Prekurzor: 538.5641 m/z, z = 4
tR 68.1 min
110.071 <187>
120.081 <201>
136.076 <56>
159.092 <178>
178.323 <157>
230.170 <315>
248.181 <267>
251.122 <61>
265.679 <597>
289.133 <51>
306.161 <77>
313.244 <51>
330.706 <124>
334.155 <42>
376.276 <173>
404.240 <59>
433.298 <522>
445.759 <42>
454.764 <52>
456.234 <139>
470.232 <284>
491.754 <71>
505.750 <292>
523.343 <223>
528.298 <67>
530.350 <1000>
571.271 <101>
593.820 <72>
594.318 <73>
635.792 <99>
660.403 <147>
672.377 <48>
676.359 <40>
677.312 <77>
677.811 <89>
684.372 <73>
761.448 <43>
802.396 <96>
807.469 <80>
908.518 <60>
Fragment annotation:
| m/z | ion |
|---|---|
| 376.276 | y1 +K(tmt) |
| 433.298 | y2 +G |
| 530.350 | y3 +P |
| 265.679 | y3 2+ |
| 334.155 | b2 +WF |
| 306.161 | a2 |
| 761.448 | int. FQQK(tmt) |
| 120.081 | imm(F) |
| 136.076 | imm(Y) |
| 159.092 | imm(W) |
| 230.170 | intact tag |
Putative IDs:
  WFQQK(tmt)YDGIILPGK(tmt) 0.80
  something else 0.20
Precursor neutral mass: 2150.227 Da

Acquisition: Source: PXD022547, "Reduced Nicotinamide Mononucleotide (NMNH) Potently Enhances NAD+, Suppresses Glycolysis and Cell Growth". Taxon: Homo sapiens. Sample details: material: cultured cells. Protease: trypsin. The fragmentation method was HCD, and the measurements were made on Orbitrap Fusion Lumos.